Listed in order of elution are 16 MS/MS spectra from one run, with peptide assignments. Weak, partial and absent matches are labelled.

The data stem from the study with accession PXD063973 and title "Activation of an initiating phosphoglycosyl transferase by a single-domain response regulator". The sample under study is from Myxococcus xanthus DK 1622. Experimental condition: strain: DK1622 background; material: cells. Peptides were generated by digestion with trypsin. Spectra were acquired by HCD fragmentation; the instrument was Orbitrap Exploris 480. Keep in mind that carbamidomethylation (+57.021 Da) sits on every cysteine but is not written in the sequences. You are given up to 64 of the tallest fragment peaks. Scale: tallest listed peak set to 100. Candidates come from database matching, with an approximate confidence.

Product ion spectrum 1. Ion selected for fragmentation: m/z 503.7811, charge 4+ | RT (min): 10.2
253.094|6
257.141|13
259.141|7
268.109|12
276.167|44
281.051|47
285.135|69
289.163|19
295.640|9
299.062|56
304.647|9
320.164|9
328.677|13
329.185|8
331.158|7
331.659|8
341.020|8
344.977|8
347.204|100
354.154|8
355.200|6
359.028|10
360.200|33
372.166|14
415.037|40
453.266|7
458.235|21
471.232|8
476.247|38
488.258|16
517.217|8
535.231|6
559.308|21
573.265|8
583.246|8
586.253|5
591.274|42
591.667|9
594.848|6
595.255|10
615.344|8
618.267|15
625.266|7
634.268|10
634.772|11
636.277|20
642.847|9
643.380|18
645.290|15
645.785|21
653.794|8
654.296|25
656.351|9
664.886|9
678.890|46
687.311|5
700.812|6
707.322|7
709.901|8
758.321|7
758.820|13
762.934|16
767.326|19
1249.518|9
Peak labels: y2 (289.163) | y6-NH3(2+) (320.164) | y6(2+) (328.677) | y18(4+) (453.266) | b5 (559.308) | b13(2+) (643.380) | y6 (656.351) | b14(2+) (678.890)
Peptide candidates: {"MARISLTASVALAAPGGRNR": "60%"}
Likely interfering peptide: FHSYTAQTHDTQDEATR (4+), giving y2 (276.167) | b2 (285.135) | y3 (347.204) | b3 (372.166) | y4 (476.247) | b4 (535.231) | y5 (591.274) | b5 (636.277) | b6 (707.322)

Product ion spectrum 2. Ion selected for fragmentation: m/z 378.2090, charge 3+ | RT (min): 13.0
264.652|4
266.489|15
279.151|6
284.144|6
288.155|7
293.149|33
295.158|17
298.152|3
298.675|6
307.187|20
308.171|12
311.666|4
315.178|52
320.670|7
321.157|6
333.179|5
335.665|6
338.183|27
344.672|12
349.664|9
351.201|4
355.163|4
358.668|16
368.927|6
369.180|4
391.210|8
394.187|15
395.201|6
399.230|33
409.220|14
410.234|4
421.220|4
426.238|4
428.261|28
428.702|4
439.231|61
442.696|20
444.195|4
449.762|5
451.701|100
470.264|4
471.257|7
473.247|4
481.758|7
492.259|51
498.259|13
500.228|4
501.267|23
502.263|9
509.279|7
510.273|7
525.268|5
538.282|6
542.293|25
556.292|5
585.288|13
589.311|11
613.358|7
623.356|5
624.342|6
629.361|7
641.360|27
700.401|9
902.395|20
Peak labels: y3-CH4SO (315.178) | y6-NH3(2+) (344.672) | b4-H2O (410.234) | y4-CH4SO (428.261) | y8-CH4SO(2+) (449.762) | y8-NH3(2+) (473.247) | y8(2+) (481.758) | y4 (492.259) | b5-NH3 (525.268) | b5 (542.293) | b6-H2O (623.356) | b6-NH3 (624.342) | b6 (641.360)
Peptide candidates: {"GLKENVIM(ox)GR": "90%"}
Calculated mass: 1131.6070 Da; Error: -1.6 ppm; Bonds covered: 3 of 9; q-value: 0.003
Likely interfering peptide: FRGHSMADPATYR (4+), giving y2 (338.183) | y3 (439.231) | b4 (498.259) | b5 (585.288) | b8 (902.395)

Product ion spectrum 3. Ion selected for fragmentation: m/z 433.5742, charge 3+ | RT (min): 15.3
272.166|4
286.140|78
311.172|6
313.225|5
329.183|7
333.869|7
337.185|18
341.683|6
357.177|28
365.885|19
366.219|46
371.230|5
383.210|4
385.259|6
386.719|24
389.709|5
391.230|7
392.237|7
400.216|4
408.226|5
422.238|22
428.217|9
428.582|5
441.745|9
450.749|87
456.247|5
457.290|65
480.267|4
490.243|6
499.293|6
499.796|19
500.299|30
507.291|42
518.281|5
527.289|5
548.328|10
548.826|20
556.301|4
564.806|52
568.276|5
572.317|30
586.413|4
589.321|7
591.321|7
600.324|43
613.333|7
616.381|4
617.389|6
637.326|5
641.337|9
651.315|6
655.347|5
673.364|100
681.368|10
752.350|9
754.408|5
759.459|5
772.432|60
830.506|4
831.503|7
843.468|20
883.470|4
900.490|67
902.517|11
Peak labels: b3 (286.140) | int. GAVT (329.183) | y6(2+) (337.185) | int. ADLG (357.177) | y7(2+) (386.719) | y8(2+) (422.238) | y9-H2O(2+) (441.745) | y9(2+) (450.749) | b5 (456.247) | y4 (457.290) | y10(2+) (507.291) | b6 (527.289) | y11(2+) (564.806) | y5 (572.317) | y12-H2O(2+) (591.321) | y12(2+) (600.324) | y6-H2O (655.347) | y6 (673.364) | y7 (772.432) | y8 (843.468) | y9-NH3 (883.470) | y9 (900.490)
Peptide candidates: {"VADLGAVTDGPKR": "99%"}
Calculated mass: 1297.6990 Da; Error: +1.4 ppm; Bonds covered: 9 of 12; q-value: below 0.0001

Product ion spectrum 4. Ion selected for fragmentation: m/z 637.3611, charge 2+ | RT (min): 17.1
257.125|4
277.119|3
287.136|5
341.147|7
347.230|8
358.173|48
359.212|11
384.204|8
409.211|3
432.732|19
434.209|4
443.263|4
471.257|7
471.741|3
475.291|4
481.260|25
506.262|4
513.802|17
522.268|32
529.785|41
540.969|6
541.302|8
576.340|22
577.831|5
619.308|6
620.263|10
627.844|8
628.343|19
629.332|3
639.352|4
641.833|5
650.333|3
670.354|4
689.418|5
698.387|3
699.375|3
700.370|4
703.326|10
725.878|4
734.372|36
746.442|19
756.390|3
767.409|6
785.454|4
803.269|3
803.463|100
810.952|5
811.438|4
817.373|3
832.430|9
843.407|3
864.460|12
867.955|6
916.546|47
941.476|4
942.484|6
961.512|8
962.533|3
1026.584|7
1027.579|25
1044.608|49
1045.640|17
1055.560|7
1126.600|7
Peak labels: int. QQ (257.125) | b3-NH3 (341.147) | y3 (347.230) | b3 (358.173) | a4 (443.263) | b4 (471.257) | y4 (475.291) | y10-H2O(2+) (513.802) | y5 (576.340) | y11-H2O(2+) (577.831) | y6 (689.418) | b7 (698.387) | y7 (746.442) | y8-H2O (785.454) | y8 (803.463) | y9 (916.546) | y10-H2O (1026.584) | y10-NH3 (1027.579) | y10 (1044.608)
Peptide candidates: {"TQQIGGITQTVK": "99%"}
Calculated mass: 1272.7038 Da; Error: +3.0 ppm; Bonds covered: 8 of 11; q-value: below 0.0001

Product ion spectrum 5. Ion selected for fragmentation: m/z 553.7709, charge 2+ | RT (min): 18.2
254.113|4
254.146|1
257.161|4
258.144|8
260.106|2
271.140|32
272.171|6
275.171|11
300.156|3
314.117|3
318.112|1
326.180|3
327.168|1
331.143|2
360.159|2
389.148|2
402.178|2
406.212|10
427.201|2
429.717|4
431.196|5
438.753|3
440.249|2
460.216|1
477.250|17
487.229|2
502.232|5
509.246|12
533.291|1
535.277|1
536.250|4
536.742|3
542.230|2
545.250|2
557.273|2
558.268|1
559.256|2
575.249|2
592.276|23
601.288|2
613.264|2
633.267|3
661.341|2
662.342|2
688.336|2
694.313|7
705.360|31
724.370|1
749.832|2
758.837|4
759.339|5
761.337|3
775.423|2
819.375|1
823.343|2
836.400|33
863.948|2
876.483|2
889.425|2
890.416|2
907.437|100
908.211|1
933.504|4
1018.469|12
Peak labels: b3-NH3 (254.113) | y2-H2O (257.161) | y2-NH3 (258.144) | int. MQ (260.106) | b3 (271.140) | y2 (275.171) | int. LDA (300.156) | int. DAM (318.112) | int. QAM (331.143) | int. MLD (360.159) | b4 (402.178) | y3 (406.212) | int. AMLD (431.196) | y4 (477.250) | y9-H2O(2+) (509.246) | y5-NH3 (575.249) | y5 (592.276) | b6-NH3 (613.264) | y6-NH3 (688.336) | y6 (705.360) | y7-NH3 (819.375) | y7 (836.400) | y8-H2O (889.425) | y8-NH3 (890.416) | y8 (907.437) | y9-NH3 (1018.469)
Peptide candidates: {"AQAMLDAMQK": "99%"}
Calculated mass: 1105.5260 Da; Error: +1.1 ppm; Bonds covered: 7 of 9; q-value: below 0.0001

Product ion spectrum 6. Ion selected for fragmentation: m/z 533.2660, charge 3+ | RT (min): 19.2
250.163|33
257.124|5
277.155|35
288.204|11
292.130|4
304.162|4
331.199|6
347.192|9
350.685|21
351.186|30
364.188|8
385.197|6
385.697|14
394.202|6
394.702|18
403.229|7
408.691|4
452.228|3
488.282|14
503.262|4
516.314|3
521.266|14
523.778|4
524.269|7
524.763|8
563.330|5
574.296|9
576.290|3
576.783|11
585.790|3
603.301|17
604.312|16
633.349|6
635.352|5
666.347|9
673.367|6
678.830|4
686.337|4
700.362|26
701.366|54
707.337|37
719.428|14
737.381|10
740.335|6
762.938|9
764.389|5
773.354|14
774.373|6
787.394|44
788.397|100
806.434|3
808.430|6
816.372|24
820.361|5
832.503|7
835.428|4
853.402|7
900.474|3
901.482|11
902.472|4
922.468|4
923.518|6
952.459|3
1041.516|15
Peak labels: y8(2+) (408.691) | y10(2+) (521.266) | y11-H2O(2+) (576.783) | y11(2+) (585.790) | y12(2+) (678.830) | y13(2+) (707.337) | y8 (816.372) | y10 (1041.516)
Peptide candidates: {"ALGWEPKPGDDDAVK": "90%"}
Calculated mass: 1596.7784 Da; Error: -1.4 ppm; Bonds covered: 5 of 14; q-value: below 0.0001
Likely interfering peptide: YLSPDAELR (2+), giving b2 (277.155) | y2 (288.204) | b3 (364.188) | y4 (488.282) | y6 (700.362) | y7 (787.394) | y8 (900.474)

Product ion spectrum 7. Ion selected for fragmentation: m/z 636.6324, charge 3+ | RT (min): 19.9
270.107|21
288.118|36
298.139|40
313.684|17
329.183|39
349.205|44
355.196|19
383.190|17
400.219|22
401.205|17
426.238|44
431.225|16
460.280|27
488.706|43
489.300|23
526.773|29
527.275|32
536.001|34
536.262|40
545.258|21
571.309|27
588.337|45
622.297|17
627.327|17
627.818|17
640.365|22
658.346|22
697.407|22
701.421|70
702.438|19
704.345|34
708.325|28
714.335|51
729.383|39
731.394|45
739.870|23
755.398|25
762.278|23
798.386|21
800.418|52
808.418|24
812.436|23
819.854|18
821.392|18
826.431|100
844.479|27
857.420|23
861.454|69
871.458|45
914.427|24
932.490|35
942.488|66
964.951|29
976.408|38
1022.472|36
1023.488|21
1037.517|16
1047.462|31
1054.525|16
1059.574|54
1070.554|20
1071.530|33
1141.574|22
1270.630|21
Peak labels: y4 (460.280) | b9(2+) (488.706) | y5-NH3 (571.309) | y5 (588.337) | y6 (701.421) | y7 (861.454) | y8 (932.490) | b9 (976.408)
Peptide candidates: {"LTCKGDDADACLQELAK": "90%"}
Calculated mass: 1906.8765 Da; Error: -0.6 ppm; Bonds covered: 5 of 16; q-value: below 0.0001
Likely interfering peptide: SLQAAAALADDPK (2+), giving b3 (329.183) | b4 (400.219) | y5 (545.258) | y6 (658.346) | y7 (729.383) | y8 (800.418) | y9 (871.458) | y10 (942.488) | y11 (1070.554)

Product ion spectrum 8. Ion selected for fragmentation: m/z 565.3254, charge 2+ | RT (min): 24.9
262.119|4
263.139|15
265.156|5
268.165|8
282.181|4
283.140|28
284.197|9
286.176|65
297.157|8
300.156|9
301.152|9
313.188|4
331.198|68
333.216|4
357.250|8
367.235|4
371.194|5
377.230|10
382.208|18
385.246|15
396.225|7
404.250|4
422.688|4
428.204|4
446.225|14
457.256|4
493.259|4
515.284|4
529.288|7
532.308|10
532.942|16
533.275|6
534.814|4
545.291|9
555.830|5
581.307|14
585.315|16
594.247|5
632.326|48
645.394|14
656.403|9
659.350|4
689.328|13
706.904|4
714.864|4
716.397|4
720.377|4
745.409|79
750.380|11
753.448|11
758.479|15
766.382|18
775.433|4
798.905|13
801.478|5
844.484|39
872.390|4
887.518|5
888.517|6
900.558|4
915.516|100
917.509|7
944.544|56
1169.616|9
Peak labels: b3-H2O (268.165) | int. LAV (284.197) | b3 (286.176) | y3-H2O (313.188) | y3 (331.198) | a4 (357.250) | b4-H2O (367.235) | b4 (385.246) | y4 (446.225) | y5 (545.291) | y6 (632.326) | y7 (745.409) | y8 (844.484) | y9 (915.516)
Peptide candidates: {"TLAVLSVDPSK": "99%"}
Calculated mass: 1128.6390 Da; Error: -2.5 ppm; Bonds covered: 7 of 10; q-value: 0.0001
Likely interfering peptide: AIGELIQASVK (2+), giving y3 (333.216) | b4 (371.194) | y4 (404.250) | y5 (532.308) | y6 (645.394) | y7 (758.479) | y8 (887.518) | y9 (944.544)

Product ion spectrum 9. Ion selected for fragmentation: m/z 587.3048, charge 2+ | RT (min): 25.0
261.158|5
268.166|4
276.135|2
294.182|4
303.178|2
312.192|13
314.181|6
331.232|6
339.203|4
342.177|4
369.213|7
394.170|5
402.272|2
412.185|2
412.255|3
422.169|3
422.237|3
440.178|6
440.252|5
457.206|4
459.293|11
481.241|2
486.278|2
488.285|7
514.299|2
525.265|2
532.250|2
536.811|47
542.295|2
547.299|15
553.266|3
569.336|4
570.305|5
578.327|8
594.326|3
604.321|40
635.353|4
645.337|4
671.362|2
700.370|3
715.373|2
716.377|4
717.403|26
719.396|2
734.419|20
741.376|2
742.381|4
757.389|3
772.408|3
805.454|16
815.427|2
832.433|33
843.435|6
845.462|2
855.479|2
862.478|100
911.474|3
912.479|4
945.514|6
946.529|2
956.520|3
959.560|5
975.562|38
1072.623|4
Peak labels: int. LGP (268.166) | y2 (303.178) | a4 (314.181) | b4 (342.177) | b5-NH3 (440.178) | b5 (457.206) | y4 (547.299) | b6-NH3 (553.266) | y5 (604.321) | y6 (717.403) | y7 (832.433) | y8 (945.514)
Peptide candidates: {"GGNLDLGPFQR": "99%"}
Calculated mass: 1172.5938 Da; Error: +1.0 ppm; Bonds covered: 6 of 10; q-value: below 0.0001
Likely interfering peptide: TPIGAFQGALAK (2+), giving b3 (312.192) | y3 (331.232) | b4 (369.213) | y4 (402.272) | b5 (440.252) | y5 (459.293) | b7 (715.373) | y7 (734.419) | y8 (805.454) | b9 (843.435) | y9 (862.478) | b10 (956.520) | y10 (975.562) | y11 (1072.623)

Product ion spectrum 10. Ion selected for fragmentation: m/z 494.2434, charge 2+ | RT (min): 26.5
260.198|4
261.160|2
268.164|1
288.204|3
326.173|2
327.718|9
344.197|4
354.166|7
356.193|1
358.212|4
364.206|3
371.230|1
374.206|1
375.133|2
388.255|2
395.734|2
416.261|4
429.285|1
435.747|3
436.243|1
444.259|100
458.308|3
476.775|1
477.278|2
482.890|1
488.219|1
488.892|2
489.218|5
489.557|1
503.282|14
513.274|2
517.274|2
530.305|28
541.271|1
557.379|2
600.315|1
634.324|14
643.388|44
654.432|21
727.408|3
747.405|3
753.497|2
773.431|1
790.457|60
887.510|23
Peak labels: y2 (260.198) | a3 (326.173) | b3 (354.166) | y3-NH3 (371.230) | y6(2+) (374.206) | y3 (388.255) | y4 (503.282) | y5 (634.324) | y6 (747.405)
Peptide candidates: {"(pyro)-QELMDQLK": "90%"}
Calculated mass: 986.4743 Da; Error: -2.1 ppm; Bonds covered: 5 of 7; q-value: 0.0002
Likely interfering peptide: VPFINQLR (2+), giving y2 (288.204) | b3 (344.197) | y3 (416.261) | y4 (530.305) | y5 (643.388) | y6 (790.457) | y7 (887.510)

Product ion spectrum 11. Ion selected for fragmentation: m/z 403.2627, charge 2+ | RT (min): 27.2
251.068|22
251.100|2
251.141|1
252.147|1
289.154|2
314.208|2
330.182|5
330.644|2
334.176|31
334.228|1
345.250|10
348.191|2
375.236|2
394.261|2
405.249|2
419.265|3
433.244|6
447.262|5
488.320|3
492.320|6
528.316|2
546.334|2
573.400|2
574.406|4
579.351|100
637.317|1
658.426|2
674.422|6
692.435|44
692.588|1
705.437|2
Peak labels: b3 (314.208) | int. LSF-H2O (330.182) | int. SFV (334.176) | y3 (345.250) | int. LSF (348.191) | p-H2O(2+) (394.261) | int. SFVV (433.244) | int. LSFV (447.262) | y4 (492.320) | y5 (579.351) | y6-H2O (674.422) | y6 (692.435)
Peptide candidates: {"LLSFVVK": "98%"}
Calculated mass: 804.5109 Da; Error: -0.1 ppm; Bonds covered: 4 of 6; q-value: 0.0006

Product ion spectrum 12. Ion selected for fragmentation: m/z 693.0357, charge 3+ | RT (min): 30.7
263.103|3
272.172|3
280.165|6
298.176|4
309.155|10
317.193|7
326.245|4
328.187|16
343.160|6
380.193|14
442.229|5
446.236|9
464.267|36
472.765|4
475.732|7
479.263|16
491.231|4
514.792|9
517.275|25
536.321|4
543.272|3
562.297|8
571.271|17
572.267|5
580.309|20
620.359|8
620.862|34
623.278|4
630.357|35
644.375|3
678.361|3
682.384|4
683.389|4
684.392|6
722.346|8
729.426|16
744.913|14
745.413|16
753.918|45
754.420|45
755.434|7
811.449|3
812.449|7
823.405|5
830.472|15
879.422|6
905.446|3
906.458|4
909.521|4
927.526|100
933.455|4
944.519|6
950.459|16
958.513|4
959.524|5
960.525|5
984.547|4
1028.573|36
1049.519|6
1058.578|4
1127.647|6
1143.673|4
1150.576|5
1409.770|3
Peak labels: int. VTP-H2O (280.165) | int. VTP (298.176) | int. PPN (309.155) | y3 (317.193) | b3 (328.187) | int. VNE (343.160) | int. PPNA (380.193) | b4 (442.229) | y4 (446.236) | y9(2+) (464.267) | int. PPNAV (479.263) | y10(2+) (514.792) | y5 (517.275) | b5 (571.271) | int. PPNAVT (580.309) | y6 (630.357) | y7 (729.426) | y15-H2O(2+) (744.913) | y15-H2O(2+) iso1 (745.413) | y15(2+) (753.918) | y15(2+) iso1 (754.420) | y8 (830.472) | b8 (879.422) | y9-H2O (909.521) | y9 (927.526) | b9 (950.459) | y10 (1028.573) | b10 (1049.519) | y11 (1127.647) | b11 (1150.576) | y14 (1409.770)
Peptide candidates: {"DLVNEPPNAVTPTVLAEAAR": "99%"}
Calculated mass: 2076.0851 Da; Error: +0.1 ppm; Bonds covered: 14 of 19; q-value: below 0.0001

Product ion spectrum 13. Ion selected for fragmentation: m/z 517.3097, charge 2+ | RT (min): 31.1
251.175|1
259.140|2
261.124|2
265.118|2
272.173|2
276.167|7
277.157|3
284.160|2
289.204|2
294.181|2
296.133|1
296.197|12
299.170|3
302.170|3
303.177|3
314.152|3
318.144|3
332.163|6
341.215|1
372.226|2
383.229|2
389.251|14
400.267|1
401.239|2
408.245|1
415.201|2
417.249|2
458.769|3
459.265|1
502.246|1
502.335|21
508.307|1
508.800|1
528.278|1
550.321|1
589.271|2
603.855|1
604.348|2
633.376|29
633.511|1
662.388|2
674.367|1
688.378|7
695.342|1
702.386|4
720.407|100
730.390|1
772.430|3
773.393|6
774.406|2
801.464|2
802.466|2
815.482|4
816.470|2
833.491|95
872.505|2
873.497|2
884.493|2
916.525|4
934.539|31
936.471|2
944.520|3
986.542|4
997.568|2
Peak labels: y2-NH3 (259.140) | y2 (276.167) | int. TLS-H2O (284.160) | b3-H2O (296.197) | int. TLS (302.170) | int. LSM-H2O (314.152) | int. LSM (332.163) | y3-NH3 (372.226) | b4-H2O (383.229) | y3 (389.251) | b4 (401.239) | y7-H2O(2+) (408.245) | y7(2+) (417.249) | y8-H2O(2+) (458.769) | int. MLLT (459.265) | y4 (502.335) | p-H2O(2+) (508.307) | p-NH3(2+) (508.800) | y5 (633.376) | y6 (720.407) | y7-H2O (815.482) | y7-NH3 (816.470) | y7 (833.491) | y8-H2O (916.525) | y8 (934.539)
Peptide candidates: {"VTLSMLLTR": "99%"}
Calculated mass: 1032.6002 Da; Error: +4.5 ppm; Bonds covered: 7 of 8; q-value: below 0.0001

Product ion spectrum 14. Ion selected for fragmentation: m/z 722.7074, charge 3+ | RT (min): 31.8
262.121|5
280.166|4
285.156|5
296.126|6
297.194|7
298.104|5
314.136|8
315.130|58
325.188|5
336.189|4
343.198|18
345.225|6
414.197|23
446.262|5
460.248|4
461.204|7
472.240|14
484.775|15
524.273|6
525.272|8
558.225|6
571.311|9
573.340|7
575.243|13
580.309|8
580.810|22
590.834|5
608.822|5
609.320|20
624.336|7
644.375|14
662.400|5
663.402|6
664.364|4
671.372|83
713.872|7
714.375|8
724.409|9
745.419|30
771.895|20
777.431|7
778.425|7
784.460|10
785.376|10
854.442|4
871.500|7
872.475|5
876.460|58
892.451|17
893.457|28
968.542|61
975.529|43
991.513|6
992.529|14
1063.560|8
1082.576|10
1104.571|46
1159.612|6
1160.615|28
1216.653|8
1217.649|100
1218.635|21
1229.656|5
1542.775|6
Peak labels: int. PSE-H2O (296.126) | b3-NH3 (298.104) | int. PSE (314.136) | b3 (315.130) | y6(2+) (336.189) | b4 (414.197) | y4 (446.262) | int. PSEF (461.204) | y9(2+) (484.775) | int. PLPSE (524.273) | int. PSEFN (575.243) | int. PSIPQG (580.309) | b6 (624.336) | y6 (671.372) | y14(2+) (771.895) | y7 (784.460) | y9 (968.542) | y10 (1082.576) | y11 (1229.656) | y14 (1542.775)
Peptide candidates: {"NAEVPLPSEFNPSIPQGLEK": "99%"}
Calculated mass: 2165.1004 Da; Error: -0.0 ppm; Bonds covered: 9 of 19; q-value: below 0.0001
Likely interfering peptide: NLGPAVDDLNFIR (2+), giving b3 (285.156) | y5 (662.400) | y6 (777.431) | y7 (892.451) | y10 (1159.612)

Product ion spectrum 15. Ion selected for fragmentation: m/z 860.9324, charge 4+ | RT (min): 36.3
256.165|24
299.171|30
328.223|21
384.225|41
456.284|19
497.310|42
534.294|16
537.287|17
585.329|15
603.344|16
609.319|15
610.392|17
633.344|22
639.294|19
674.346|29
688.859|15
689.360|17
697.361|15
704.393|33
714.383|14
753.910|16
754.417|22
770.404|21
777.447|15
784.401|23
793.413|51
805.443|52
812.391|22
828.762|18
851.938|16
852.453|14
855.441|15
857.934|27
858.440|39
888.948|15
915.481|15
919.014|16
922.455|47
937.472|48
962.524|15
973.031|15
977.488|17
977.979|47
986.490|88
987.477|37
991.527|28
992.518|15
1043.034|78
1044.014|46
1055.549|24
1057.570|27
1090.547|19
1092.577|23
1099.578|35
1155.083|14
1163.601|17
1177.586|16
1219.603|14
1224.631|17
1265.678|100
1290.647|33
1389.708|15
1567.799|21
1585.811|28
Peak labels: b3 (299.171) | y5-H2O (585.329) | y5 (603.344) | y6 (704.393) | b15(2+) (784.401) | y7 (805.443) | y15(2+) (888.948) | y16(2+) (937.472) | y8 (991.527) | y10 (1177.586) | b12 (1224.631) | y24-H2O(2+) (1389.708) | b15 (1567.799)
Peptide candidates: {"NAIAAGFLTHEVTNQPPPLEYDAWTTDTVLR": "90%"}
Calculated mass: 3439.7048 Da; Error: -1.3 ppm; Bonds covered: 9 of 30; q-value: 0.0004
Likely interfering peptide: AAIQLLQEEPVVAETMAIHNTFR (3+), giving b3 (256.165) | b4 (384.225) | b5 (497.310) | b6 (610.392) | y9 (1090.547) | y14 (1585.811)

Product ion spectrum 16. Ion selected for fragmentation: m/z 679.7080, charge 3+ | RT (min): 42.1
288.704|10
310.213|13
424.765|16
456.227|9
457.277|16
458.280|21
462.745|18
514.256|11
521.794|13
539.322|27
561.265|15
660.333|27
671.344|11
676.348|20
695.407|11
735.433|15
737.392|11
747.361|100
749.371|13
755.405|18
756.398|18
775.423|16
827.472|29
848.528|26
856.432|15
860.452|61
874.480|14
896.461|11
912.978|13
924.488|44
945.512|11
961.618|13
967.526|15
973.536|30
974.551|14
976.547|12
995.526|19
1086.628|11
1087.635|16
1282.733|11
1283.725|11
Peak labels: int. IPV (310.213) | b5 (514.256) | int. PSLAGI (539.322) | y4 (561.265) | y5 (660.333) | b8-H2O (737.392) | y6 (747.361) | b8 (755.405) | y7 (860.452) | y8 (973.536) | y9 (1086.628) | y11 (1282.733)
Peptide candidates: {"SEPSLAGIPVILISVEEQR": "90%"}
Calculated mass: 2036.1154 Da; Error: -6.5 ppm; Bonds covered: 8 of 18; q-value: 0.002